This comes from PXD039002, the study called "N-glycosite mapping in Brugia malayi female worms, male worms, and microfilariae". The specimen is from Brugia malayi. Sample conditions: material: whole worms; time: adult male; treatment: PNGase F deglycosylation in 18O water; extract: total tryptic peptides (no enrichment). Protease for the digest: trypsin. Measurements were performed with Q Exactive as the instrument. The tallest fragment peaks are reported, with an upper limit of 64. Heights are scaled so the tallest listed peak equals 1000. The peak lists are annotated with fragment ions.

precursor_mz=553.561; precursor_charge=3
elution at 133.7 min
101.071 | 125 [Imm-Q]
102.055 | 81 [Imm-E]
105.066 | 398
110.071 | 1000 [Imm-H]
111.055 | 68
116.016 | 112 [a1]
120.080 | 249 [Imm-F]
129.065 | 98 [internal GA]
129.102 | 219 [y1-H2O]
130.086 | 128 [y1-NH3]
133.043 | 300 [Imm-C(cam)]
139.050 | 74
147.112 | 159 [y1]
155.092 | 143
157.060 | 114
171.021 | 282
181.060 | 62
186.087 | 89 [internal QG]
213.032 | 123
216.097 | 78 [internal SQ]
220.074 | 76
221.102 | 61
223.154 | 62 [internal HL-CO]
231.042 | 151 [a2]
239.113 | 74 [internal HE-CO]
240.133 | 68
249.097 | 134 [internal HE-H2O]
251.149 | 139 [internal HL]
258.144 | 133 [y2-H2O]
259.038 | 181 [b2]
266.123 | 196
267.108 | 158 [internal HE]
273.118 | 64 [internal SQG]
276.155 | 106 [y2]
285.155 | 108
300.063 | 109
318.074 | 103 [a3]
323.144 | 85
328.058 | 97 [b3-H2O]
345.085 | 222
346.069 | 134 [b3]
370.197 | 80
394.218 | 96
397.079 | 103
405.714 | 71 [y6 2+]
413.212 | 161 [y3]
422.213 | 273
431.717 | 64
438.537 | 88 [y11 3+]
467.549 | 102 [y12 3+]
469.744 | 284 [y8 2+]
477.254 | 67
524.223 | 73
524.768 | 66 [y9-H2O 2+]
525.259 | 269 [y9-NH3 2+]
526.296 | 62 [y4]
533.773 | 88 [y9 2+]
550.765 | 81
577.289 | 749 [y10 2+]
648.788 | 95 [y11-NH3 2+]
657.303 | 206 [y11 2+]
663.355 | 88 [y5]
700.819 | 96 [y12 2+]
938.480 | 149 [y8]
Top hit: C[+39.9949]DSC[+57.0215]SQGAFHLHEK
Match confidence: more likely than not
Lower-ranked matches: none in contention
Measured neutral mass: 1657.661 Da